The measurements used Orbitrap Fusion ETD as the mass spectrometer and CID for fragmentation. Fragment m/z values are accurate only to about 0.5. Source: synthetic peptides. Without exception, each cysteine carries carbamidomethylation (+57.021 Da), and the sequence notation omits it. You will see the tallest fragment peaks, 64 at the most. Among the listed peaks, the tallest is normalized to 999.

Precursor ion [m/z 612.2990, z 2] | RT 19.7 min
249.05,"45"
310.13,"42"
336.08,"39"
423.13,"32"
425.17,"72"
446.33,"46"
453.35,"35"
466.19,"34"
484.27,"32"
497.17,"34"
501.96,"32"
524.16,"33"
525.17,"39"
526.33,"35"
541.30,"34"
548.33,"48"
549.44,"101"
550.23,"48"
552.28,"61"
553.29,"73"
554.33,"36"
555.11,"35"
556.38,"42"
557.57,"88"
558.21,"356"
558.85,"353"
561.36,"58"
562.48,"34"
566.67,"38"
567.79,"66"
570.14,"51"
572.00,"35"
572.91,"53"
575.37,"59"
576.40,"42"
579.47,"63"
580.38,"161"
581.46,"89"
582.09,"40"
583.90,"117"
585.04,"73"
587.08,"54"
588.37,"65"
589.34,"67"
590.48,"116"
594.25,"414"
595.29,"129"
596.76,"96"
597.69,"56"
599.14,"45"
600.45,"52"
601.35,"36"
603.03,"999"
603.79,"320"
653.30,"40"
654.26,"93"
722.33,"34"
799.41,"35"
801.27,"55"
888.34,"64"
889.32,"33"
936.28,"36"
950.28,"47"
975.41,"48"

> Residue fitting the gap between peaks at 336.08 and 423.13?
Observed difference: 87.05. Matching residue: serine (S). Residue mass: 87.03.

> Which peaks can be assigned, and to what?
| m/z | ion |
|---|---|
| 425.17 | y3 |
| 553.29 | y4 |
| 654.26 | y5 |
| 801.27 | y6 |
| 888.34 | y7 |
| 975.41 | y8 |
| 249.05 | b2 |
| 336.08 | b3 |
| 423.13 | b4 |
| 570.14 | b5 |
| 936.28 | b8 |
| 552.28 | b5-H2O |
| 653.30 | b6-H2O |
| 603.03 | p-H2O²⁺ |
| 554.33 | y4 13C |
| 889.32 | y7 13C |

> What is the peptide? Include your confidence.
* (-17.03)-QHSSFTQHLR (firm, 99%)

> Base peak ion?
The ion observed at m/z 603.03 is p-H2O²⁺. It represents the whole peptide after loss of water.